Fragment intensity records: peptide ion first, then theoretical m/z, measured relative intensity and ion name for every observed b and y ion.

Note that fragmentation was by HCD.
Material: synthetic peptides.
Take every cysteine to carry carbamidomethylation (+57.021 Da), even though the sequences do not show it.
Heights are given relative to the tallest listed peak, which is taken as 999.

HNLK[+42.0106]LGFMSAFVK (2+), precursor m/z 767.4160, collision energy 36
147.113 470 y1
246.181 420 y2
252.109 999 b2
353.206 150 b6++
365.193 310 b3
393.250 300 y3
426.740 140 b7++
464.287 160 y4
535.299 529 b4
535.776 60 b9++
551.319 240 y5
648.383 340 b5
682.359 130 y6
705.404 420 b6
829.428 90 y7
852.473 549 b7
886.449 350 y8
983.513 170 b8
999.533 270 y9
1070.545 100 b9
1141.582 300 b10
1169.639 160 y10
1282.723 110 y11
1288.651 140 b11
1396.766 110 y12

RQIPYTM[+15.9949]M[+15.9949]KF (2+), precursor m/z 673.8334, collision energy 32
166.086 30 y1
285.167 130 b2
294.181 330 y2
380.211 30 b6++
398.251 999 b3
441.217 120 y3
453.729 40 b7++
495.304 40 b4
588.252 40 y4
591.294 20 b9++
658.367 380 b5
689.300 50 y5
759.415 370 b6
852.363 20 y6
906.450 410 b7
949.416 150 y7
1053.486 130 b8

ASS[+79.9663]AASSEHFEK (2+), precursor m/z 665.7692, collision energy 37
147.113 240 y1
159.076 180 b2
276.155 140 y2
326.075 70 b3
388.682 20 y6++
397.112 20 b4
423.224 320 y3
432.198 150 y7++
467.717 130 y8++
503.235 30 y9++
560.283 430 y4
630.251 70 y11++
689.325 140 y5
776.357 350 y6
863.389 999 y7
934.427 549 y8
1005.464 240 y9
1172.462 10 y10

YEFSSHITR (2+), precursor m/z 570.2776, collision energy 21
175.119 60 y1
276.167 140 y2
293.113 859 b2
350.690 30 y6++
389.251 90 y3
424.225 999 y7++
440.182 130 b3
488.746 270 y8++
526.310 140 y4
527.214 50 b4
613.342 180 y5
614.246 20 b5
700.374 380 y6
751.305 50 b6
847.442 779 y7
864.389 70 b7
965.436 40 b8
976.485 50 y8

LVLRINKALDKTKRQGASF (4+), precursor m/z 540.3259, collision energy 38
166.086 999 y1
213.160 204 b2
241.676 34 b4++
253.118 261 y2
419.287 23 b7++
441.246 34 y12+++
447.743 68 y8++
454.806 159 b8++
482.345 68 b4
509.235 136 y5
511.791 329 y9++
568.861 45 b10++
569.304 136 y10++
611.687 57 y16+++
612.383 102 b16+++
625.846 159 y11++
636.062 114 b17+++
649.381 999 y17+++
661.365 182 y12++
665.073 102 b18+++
665.337 114 y6
682.404 624 y18+++
709.472 79 b6
725.412 45 y13++
793.432 170 y7
838.976 79 y15++
894.479 363 y8
908.604 68 b8
918.070 34 b16++
1022.574 114 y9
1137.601 136 y10
1250.685 45 y11

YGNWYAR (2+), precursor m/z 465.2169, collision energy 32
175.119 220 y1
221.092 280 b2
246.156 220 y2
335.135 140 b3
409.219 480 y3
521.214 20 b4
595.299 420 y4
709.342 480 y5
766.363 999 y6

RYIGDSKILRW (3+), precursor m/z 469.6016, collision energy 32
205.097 30 y1
294.187 30 y4++
320.172 60 b2
358.234 110 y5++
361.198 90 y2
401.750 410 y6++
433.256 80 b3
459.264 20 y7++
467.261 80 b8++
474.282 639 y3
490.277 100 b4
587.366 949 y4
601.854 20 b10++
605.304 999 b5
692.336 170 b6
715.461 50 y5
802.493 10 y6
820.431 70 b7
974.542 10 y8

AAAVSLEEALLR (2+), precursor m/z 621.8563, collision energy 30
143.081 190 b2
175.119 50 y1
214.119 500 b3
288.203 40 y2
313.187 70 b4
400.219 30 b5
401.287 40 y3
422.250 10 y7++
465.766 20 y8++
472.324 70 y4
515.301 20 y9++
601.367 140 y5
730.409 300 y6
843.493 230 y7
930.525 999 y8
1029.594 170 y9
1100.631 100 y10

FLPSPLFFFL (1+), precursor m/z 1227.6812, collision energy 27
261.160 50 b2
358.213 380 b3
542.297 450 b5
573.307 80 y4
655.381 130 b6
783.444 709 y6
802.450 270 b7
949.518 390 b8
967.529 999 y8
1080.613 90 y9
1096.587 150 b9

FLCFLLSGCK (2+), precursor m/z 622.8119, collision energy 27
147.113 30 y1
261.160 310 b2
307.143 30 y2
364.165 110 y3
421.190 330 b3
451.197 300 y4
492.736 280 y8++
549.278 60 y9++
564.281 320 y5
568.259 60 b4
677.365 310 y6
681.343 50 b5
794.427 20 b6
824.433 480 y7
984.464 999 y8
1097.548 70 y9

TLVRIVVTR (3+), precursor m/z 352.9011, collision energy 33
175.119 150 y1
215.139 30 b2
235.658 20 b4++
276.167 50 y2
372.248 80 y6++
375.235 130 y3
421.782 999 y7++
470.309 60 b4
474.303 110 y4
478.324 480 y8++
583.393 20 b5
587.388 160 y5

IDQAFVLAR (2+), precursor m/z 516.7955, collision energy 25
175.119 70 y1
229.118 380 b2
246.156 170 y2
303.192 30 y5++
357.177 380 b3
359.240 370 y3
402.740 270 y7++
428.214 230 b4
458.309 480 y4
460.253 60 y8++
575.282 60 b5
605.377 999 y5
674.351 50 b6
676.414 849 y6
787.435 100 b7
804.473 559 y7
919.500 789 y8

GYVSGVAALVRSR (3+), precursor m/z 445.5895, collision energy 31
175.119 60 y1
221.092 150 b2
320.160 20 b3
351.224 10 y6++
386.743 40 y7++
436.277 40 y8++
464.788 250 y9++
508.304 999 y10++
557.838 569 y11++
701.442 10 y6
772.479 20 y7

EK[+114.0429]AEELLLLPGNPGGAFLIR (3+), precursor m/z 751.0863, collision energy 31
175.119 40 y1
288.203 20 y2
372.188 50 b2
401.287 20 y3
407.701 50 b6++
415.748 250 y8++
443.225 40 b3
464.243 180 b7++
472.769 60 y9++
520.785 90 b8++
548.355 40 y4
549.806 989 y11++
572.267 20 b4
577.327 10 b9++
606.348 160 y12++
619.393 20 y5
676.414 60 y6
701.310 30 b5
733.436 110 y7
814.394 220 b6
830.488 599 y8
927.478 440 b7
944.531 70 y9
1001.553 130 y10
1040.562 360 b8
1098.605 999 y11
1153.646 170 b9
1211.690 50 y12
1324.774 10 y13